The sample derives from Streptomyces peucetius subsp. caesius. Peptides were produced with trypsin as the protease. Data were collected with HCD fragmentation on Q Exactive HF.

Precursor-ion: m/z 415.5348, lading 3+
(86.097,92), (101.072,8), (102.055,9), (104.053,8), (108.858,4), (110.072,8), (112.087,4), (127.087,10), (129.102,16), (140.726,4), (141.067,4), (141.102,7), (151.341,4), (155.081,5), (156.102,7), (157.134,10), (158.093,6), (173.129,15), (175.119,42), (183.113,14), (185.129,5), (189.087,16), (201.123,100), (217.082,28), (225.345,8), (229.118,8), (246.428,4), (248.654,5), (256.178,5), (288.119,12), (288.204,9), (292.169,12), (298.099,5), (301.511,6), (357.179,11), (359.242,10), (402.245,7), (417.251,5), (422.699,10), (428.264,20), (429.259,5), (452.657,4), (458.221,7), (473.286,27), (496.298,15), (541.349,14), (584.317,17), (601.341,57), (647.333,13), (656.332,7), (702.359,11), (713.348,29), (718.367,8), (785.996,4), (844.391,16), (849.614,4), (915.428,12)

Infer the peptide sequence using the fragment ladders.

The 3+ precursor ion, m/z 415.5348, has neutral mass 1243.583 Da.

y ladder as read from the C-terminus, with water plus a proton (19.018) as the base:
y1 175.119: +156.101 = R
y2 288.204: +113.085 = L/I
y3 359.242: +71.038 = A
y4 496.298: +137.056 = H
y5 656.332: +160.034 = C(+57.02)
y6 713.348: +57.016 = G
y7 844.391: +131.043 = M
y8 915.428: +71.037 = A
From the last y ion to the whole peptide (MH+): 329.16 = residues left unassigned

These singly charged ions give only part of the sequence: {329.16}AMGC[Carbamidomethyl]HALR. Any L could be I.

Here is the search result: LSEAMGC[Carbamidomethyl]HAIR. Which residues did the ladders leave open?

- LSE: calculated 329.159, observed 329.16
Total: 1243.580 Da calculated, 1243.583 Da from the precursor.

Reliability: almost certain, 99%
Labelled peaks:
* 201.123 = b2
* 86.097 = L/I immonium
* 175.119 = y1
* 713.348 = y6
* 217.082 = int. SE
* 189.087 = int. SE-CO
* 844.391 = y7
* 173.129 = a2
* 496.298 = y4
* 183.113 = b2-H2O
* 915.428 = y8
* 288.119 = int. SEA
* 357.179 = y6^2
* 422.699 = y7^2
* 359.242 = y3
* 157.134 = int. AI-CO
* 102.055 = E immonium
* 288.204 = y2
* 110.072 = H immonium
* 104.053 = M immonium
* 458.221 = y8^2
* 656.332 = y5
* 158.093 = y1-NH3
* 248.654 = y4^2
* 185.129 = int. AI
* 298.099 = int. C[Carbamidomethyl]H
* 112.087 = R-NH3 immonium